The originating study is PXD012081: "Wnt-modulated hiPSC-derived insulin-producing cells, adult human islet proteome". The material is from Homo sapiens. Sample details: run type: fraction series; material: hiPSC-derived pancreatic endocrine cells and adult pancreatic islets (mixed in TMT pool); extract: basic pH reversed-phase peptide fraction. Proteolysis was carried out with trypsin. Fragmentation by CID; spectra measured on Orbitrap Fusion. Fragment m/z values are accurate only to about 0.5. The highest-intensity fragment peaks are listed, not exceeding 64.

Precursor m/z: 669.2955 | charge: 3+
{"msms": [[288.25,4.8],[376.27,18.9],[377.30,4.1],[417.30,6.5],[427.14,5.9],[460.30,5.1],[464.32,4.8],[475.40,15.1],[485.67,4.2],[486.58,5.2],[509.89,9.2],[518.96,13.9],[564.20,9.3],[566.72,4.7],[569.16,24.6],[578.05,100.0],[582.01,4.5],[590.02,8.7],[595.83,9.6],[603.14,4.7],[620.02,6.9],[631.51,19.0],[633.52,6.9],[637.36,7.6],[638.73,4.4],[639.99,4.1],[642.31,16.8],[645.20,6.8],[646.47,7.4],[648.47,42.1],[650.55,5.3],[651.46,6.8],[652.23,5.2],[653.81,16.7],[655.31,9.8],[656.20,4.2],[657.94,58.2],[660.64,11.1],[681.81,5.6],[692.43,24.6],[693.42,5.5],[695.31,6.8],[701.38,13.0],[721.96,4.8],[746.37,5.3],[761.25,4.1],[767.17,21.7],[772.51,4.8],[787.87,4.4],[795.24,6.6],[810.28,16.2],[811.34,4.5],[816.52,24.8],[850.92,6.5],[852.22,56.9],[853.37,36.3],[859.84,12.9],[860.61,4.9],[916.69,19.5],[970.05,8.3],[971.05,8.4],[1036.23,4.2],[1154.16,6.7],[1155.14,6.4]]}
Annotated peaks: y9++ = 578.05; y10++ = 657.94; b5+ = 852.22; b5+ iso1 = 853.37; y9-NH3++ or y9-H2O++ = 569.16; b4+ = 692.43; b13++ = 916.69; y6+ = 810.28; b6++ = 475.40; b7++ = 518.96; b12++ = 859.84; y4+ = 564.20; b7-H2O++ = 509.89; y5+ = 695.31; b11++ = 795.24; y3+ = 417.30; b4+ iso1 = 693.42; b2+ = 464.32; y2+ = 288.25; b10++ = 721.96; y6+ iso1 = 811.34; y7++ = 485.67
Leading candidate: [TMT6plex]-FSLDC[Carbamidomethyl]PSC[Carbamidomethyl]DMM[Oxidation]ELR [90%]; [TMT6plex]-FSLDC[Carbamidomethyl]PSC[Carbamidomethyl]DM[Oxidation]MELR [5%]
The doubt is over which residue is modified.
Molecular formula: C79[13C]4H133N20[15N]O28S4
Monoisotopic mass: 2004.8616 Da
Precursor mass error: +1.5 ppm
Bonds covered: 11 of 13
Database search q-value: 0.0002
Measured neutral mass: 2004.865 Da
Stretches of unproven order: F1-S2, L3-D4